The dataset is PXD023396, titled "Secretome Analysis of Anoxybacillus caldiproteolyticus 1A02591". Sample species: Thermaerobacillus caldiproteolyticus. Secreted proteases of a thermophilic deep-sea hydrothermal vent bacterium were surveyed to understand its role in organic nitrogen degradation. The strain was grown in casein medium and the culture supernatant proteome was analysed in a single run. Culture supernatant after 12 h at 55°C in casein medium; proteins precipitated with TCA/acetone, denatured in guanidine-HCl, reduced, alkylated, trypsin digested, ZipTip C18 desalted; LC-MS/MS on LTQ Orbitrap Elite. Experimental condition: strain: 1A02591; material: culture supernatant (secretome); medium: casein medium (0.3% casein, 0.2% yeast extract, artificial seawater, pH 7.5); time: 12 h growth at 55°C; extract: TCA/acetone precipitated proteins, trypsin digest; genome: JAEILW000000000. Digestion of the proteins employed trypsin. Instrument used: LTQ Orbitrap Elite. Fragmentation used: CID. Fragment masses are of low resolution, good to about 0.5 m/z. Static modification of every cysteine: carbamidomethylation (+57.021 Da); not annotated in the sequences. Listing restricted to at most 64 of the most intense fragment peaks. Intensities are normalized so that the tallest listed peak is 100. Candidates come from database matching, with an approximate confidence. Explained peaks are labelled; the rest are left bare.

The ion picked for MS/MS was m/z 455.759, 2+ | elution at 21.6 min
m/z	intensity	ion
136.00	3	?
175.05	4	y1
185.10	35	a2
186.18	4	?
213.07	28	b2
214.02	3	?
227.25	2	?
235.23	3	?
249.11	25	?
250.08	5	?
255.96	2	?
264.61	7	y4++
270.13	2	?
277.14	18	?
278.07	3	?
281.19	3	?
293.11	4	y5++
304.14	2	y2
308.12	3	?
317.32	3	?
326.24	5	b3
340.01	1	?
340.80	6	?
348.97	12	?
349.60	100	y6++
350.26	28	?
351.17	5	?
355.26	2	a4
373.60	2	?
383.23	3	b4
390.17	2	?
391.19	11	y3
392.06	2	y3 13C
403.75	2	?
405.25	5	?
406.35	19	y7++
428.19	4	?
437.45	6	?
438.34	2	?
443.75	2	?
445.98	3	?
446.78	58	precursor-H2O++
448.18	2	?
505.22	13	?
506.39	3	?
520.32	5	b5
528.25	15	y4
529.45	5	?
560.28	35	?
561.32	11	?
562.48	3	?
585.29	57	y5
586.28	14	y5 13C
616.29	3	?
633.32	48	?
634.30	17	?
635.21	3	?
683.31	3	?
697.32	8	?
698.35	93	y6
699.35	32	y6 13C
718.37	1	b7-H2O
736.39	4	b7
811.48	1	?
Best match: VIIGHSER
Probability correct: 0.99
Modifications: none; Calculated mass: 909.5032 Da; Explained intensity: 62%; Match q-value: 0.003; Protein's organism: Thermaerobacillus caldiproteolyticus; Neutral mass: 909.503 Da